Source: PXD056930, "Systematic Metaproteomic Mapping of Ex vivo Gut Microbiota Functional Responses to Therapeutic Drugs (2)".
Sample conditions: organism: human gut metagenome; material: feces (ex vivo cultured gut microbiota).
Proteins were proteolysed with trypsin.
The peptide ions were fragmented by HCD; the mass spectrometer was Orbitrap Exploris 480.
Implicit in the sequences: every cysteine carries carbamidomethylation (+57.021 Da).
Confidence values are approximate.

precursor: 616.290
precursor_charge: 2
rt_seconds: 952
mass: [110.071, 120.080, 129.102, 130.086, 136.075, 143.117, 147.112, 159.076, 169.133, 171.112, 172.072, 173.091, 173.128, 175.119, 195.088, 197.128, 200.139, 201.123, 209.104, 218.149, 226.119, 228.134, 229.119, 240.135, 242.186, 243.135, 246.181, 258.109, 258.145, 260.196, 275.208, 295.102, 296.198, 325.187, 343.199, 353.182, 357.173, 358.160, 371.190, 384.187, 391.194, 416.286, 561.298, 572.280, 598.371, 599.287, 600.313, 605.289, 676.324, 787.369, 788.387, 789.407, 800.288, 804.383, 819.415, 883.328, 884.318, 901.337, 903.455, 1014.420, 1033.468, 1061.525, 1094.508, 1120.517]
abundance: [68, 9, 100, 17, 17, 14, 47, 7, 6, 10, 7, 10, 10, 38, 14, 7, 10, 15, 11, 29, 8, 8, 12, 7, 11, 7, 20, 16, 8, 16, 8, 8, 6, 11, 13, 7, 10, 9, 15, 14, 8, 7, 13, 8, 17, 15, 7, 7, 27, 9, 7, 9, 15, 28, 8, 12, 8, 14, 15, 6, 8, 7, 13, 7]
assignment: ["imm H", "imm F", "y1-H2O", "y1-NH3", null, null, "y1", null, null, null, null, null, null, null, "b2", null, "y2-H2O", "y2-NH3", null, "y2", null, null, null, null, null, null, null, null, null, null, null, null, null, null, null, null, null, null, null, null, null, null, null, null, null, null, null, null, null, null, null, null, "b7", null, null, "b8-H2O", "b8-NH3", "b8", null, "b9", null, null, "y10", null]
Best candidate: HGDNFNDTIAK, 98%
Mods: none
Elemental formula: C52H78N16O19
Share of listed intensity explained: 40%